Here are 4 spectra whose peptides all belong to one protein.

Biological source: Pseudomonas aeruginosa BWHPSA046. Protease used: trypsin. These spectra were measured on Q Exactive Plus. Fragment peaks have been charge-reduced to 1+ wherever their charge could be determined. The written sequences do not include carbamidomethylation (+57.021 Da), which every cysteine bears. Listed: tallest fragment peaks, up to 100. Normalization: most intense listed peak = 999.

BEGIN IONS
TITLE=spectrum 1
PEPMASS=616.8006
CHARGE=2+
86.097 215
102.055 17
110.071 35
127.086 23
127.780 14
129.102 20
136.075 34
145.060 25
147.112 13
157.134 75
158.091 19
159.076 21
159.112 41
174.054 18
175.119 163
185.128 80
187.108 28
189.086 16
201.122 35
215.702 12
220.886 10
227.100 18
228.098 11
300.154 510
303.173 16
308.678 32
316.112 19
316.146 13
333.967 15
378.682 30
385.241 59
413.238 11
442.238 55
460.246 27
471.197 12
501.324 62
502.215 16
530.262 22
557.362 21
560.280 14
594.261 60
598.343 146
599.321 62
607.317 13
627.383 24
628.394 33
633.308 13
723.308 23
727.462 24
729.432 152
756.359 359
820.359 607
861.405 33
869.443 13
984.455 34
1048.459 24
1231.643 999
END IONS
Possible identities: {"LADLPESGQM[Oxidation]R": "99%"}
Assigned peaks: imm(L/I) = 86.097; imm(E) = 102.055; a(2) = 157.134; y(1)-NH3 = 158.091; y(1) = 175.119; b(2) = 185.128; b(3) = 300.154; a(4) = 385.241; b(4) = 413.238; y(5)-CH4SO = 530.262; y(5) = 594.261; y(6) = 723.308; y(7)-CH4SO = 756.359; y(7) = 820.359; y(8)-CH4SO = 869.443; y(9) = 1048.459

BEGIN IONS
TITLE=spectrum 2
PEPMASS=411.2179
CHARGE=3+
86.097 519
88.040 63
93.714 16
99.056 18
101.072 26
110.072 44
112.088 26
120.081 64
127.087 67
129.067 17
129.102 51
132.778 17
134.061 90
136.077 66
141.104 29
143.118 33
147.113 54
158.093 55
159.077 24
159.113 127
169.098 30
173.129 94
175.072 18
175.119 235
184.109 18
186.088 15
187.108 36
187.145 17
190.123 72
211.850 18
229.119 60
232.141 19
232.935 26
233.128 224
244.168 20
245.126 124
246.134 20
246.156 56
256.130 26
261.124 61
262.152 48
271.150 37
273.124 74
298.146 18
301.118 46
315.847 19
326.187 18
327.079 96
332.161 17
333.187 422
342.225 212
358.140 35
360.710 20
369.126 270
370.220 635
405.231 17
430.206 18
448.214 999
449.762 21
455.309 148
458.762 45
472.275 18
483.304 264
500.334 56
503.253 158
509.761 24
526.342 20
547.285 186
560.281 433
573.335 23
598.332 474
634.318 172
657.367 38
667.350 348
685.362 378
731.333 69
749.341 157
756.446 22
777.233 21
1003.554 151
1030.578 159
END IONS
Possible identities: {"RGGVIDSVDASR": "99%"}
Assigned peaks: imm(L/I) = 86.097; imm(D) = 88.040; b(2)-NH3²⁺ = 99.056; imm(R-NH3) = 112.088; y(1)-NH3 = 158.093; internal AS = 159.077; internal SV-CO = 159.113; internal SV-H2O = 169.098; y(1) = 175.119; internal SV = 187.108; internal ID = 229.119; y(2)-NH3 = 245.126; y(2) = 262.152; b(3) = 271.150; y(3) = 333.187; a(4) = 342.225; b(4) = 370.220; y(4)-H2O = 430.206; y(4) = 448.214; a(5) = 455.309; b(5) = 483.304; y(10)²⁺ = 509.761; y(5) = 547.285; b(6) = 598.332; y(6) = 634.318; a(7) = 657.367; b(7)-H2O = 667.350; b(7) = 685.362; y(7)-H2O = 731.333; y(7) = 749.341

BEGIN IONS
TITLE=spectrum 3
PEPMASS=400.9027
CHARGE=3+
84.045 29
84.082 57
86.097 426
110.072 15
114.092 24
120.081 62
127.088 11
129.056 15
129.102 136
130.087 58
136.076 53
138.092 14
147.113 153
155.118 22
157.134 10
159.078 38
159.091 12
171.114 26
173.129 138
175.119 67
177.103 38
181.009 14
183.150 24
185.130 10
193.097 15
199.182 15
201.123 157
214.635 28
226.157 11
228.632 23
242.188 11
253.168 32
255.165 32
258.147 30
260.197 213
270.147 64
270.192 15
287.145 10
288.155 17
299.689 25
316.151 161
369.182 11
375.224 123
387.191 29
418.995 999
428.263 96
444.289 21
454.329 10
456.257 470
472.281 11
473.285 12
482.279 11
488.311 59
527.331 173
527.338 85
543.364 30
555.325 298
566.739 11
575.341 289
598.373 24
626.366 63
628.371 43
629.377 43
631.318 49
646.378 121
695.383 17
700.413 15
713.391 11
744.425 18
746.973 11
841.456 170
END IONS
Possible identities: {"LRGEVASIDIK": "99%"}
Assigned peaks: imm(E-H2O) = 84.045; imm(K-NH3) = 84.082; imm(L/I) = 86.097; b(2)-NH3²⁺ = 127.088; y(1)-H2O = 129.102; y(1)-NH3 = 130.087; y(1) = 147.113; internal AS = 159.078; internal VA = 171.114; internal SI-CO = 173.129; internal SI = 201.123; b(4)²⁺ = 228.632; y(2)-H2O = 242.188; b(2)-NH3 = 253.168; internal VAS = 258.147; y(2) = 260.197; b(2) = 270.192; internal SID = 316.151; y(3) = 375.224; internal EVAS = 387.191; a(4) = 428.263; b(4) = 456.257; y(4) = 488.311; a(5) = 527.331; b(5) = 555.325; y(5) = 575.341; b(6) = 626.366; y(6)-H2O = 628.371; y(6) = 646.378; b(7)-H2O = 695.383; b(7) = 713.391

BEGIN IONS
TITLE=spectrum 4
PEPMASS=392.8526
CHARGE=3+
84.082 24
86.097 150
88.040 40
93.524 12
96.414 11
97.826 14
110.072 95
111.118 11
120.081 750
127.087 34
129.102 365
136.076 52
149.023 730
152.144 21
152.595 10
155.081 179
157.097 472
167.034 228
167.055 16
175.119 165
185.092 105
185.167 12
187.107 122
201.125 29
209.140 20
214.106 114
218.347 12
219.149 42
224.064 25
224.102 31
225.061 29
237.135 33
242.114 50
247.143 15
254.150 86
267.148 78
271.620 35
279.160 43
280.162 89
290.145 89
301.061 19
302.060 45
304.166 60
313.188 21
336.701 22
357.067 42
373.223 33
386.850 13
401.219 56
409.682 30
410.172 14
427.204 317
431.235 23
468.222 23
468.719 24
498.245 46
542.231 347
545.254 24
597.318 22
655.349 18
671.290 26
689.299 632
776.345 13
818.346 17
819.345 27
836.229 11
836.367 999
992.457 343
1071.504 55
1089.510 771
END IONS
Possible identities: {"SPGVFFDHDR": "99%"}
Assigned peaks: imm(D) = 88.040; imm(H) = 110.072; imm(F) = 120.081; internal PG-CO = 127.087; internal PG = 155.081; a(2) = 157.097; y(1) = 175.119; b(2) = 185.092; y(3)²⁺ = 214.106; internal VF-CO = 219.149; b(3)-H2O = 224.102; b(3) = 242.114; internal VF = 247.143; internal PGV = 254.150; y(4)²⁺ = 271.620; y(2) = 290.145; internal GVF = 304.166; precursor-H2O³⁺ = 386.850; internal PGVF = 401.219; y(6)-H2O²⁺ = 409.682; internal FFD = 410.172; y(3) = 427.204; y(7)²⁺ = 468.222; y(7)²⁺ 13C = 468.719; y(4) = 542.231; y(9)²⁺ = 545.254; y(5)-H2O = 671.290; y(5) = 689.299; y(6)-NH3 = 819.345; y(6) = 836.367; y(8) = 992.457; y(9)-H2O = 1071.504; y(9) = 1089.510

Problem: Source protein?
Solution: DNA-directed RNA polymerase subunit beta (rpoB, Q51561).

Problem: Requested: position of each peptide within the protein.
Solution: SPGVFFDHDR (156-165), LRGEVASIDIK (250-260), RGGVIDSVDASR (725-736), LADLPESGQMR (1216-1226).

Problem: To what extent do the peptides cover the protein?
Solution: covered=44; length=1357 residues; coverage=3%